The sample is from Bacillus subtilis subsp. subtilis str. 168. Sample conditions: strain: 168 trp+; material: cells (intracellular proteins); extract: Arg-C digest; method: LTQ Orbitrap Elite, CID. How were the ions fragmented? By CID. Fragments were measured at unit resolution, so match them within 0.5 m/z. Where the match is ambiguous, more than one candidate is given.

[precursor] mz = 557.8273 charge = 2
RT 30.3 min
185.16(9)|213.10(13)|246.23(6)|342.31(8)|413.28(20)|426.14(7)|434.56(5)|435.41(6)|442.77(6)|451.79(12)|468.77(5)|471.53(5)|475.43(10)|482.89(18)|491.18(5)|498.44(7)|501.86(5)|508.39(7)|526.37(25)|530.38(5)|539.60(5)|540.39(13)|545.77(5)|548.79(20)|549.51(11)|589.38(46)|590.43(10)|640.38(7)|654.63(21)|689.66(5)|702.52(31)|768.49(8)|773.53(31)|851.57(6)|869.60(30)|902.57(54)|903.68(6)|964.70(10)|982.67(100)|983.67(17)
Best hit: VLEAINKTLN (near certain, 99%)
Mods: none | Elemental formula: C49H87N13O16 | Mass error: +0.6 ppm | Matched intensity: 80% | Backbone bonds with an ion: 8 of 9 | Taxon: Bacillus subtilis | Order not shown by the fragments: V1-L2
Peak assignments:
b9+	982.67
y8+	902.57
y5+	589.38
y7+	773.53
y6+	702.52
b8+	869.60
b5+	526.37
precursor-H2O++	548.79
b4+	413.28
b9+ isotope	983.67
b2+	213.10
y8++	451.79
y5+ isotope	590.43
b9-H2O+	964.70
y4+	475.43
a2+	185.16
b3+	342.31
b7+	768.49
a5+	498.44
b6+	640.38
y2+	246.23
y8-H2O++	442.77
b8-H2O+	851.57
b8++	435.41
y8+ isotope	903.68